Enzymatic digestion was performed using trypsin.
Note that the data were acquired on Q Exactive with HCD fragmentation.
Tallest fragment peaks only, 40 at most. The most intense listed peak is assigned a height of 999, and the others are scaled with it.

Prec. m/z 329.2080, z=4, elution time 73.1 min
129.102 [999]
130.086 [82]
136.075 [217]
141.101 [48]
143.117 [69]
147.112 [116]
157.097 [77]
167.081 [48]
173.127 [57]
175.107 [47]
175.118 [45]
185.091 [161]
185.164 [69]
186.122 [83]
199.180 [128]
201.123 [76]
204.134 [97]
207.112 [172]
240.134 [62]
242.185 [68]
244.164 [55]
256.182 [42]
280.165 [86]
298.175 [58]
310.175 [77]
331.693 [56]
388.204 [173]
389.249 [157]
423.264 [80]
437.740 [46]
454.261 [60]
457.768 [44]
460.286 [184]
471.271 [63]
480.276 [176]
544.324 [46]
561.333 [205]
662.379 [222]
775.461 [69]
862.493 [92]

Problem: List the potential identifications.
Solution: LLKPSITTAK[Carbamidomethyl]GK - 0.90

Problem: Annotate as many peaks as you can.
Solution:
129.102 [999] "y1-18"
130.086 [82] "y1-17"
136.075 [217] "?"
141.101 [48] "?"
143.117 [69] "?"
147.112 [116] "y1"
157.097 [77] "?"
167.081 [48] "?"
173.127 [57] "?"
175.107 [47] "?"
175.118 [45] "?"
185.091 [161] "?"
185.164 [69] "?"
186.122 [83] "y2-18"
199.180 [128] "a2"
201.123 [76] "?"
204.134 [97] "y2"
207.112 [172] "?"
240.134 [62] "?"
242.185 [68] "?"
244.164 [55] "?"
256.182 [42] "?"
280.165 [86] "internal PSI-18"
298.175 [58] "internal PSI"
310.175 [77] "?"
331.693 [56] "y6^2"
388.204 [173] "?"
389.249 [157] "y3"
423.264 [80] "?"
437.740 [46] "?"
454.261 [60] "?"
457.768 [44] "?"
460.286 [184] "y4"
471.271 [63] "y9-18^2"
480.276 [176] "y9^2"
544.324 [46] "y10^2"
561.333 [205] "y5"
662.379 [222] "y6"
775.461 [69] "y7"
862.493 [92] "y8"